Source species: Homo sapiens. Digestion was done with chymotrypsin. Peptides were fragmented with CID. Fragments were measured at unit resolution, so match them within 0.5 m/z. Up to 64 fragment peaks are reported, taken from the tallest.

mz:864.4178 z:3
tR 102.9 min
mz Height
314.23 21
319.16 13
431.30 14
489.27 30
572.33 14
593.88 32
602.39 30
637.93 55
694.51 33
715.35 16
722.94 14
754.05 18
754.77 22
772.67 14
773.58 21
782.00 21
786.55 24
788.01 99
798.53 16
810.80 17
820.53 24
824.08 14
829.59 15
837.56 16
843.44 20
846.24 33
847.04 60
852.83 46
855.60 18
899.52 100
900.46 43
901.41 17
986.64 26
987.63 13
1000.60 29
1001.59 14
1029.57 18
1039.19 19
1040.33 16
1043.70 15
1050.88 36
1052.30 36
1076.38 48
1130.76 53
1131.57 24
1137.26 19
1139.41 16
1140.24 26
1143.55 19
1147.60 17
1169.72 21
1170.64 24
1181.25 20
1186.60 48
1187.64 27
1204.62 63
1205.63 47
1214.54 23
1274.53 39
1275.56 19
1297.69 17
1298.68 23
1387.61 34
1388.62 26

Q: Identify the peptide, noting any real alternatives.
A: IVTPSGC[Carbamidomethyl]GEQNMIGM[Oxidation]TPTVIAVHY - 99%

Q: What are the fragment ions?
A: y2 (319.16); y4 (489.27); y5 (602.39); y8 (899.52); y9 (1000.60); y10 (1147.60); y11 (1204.62); y14^2 (782.00); y15^2 (846.24); y21^2 (1139.41); b3 (314.23); b7 (715.35); b10 (1029.57); b11 (1143.55); b12 (1274.53); b12^2 (637.93); b13 (1387.61); b13^2 (694.51); b14^2 (722.94); b16^2 (847.04); b20^2 (1052.30); b22^2 (1137.26); y11-H2O (1186.60); b19-H2O^2 (986.64); y8+i (900.46); y9+i (1001.59); y11-H2O+i (1187.64); b12+i (1275.56); b13+i (1388.62)

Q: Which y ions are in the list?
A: y2, y4, y5, y8, y9, y10, y11, y14, y15 and y21.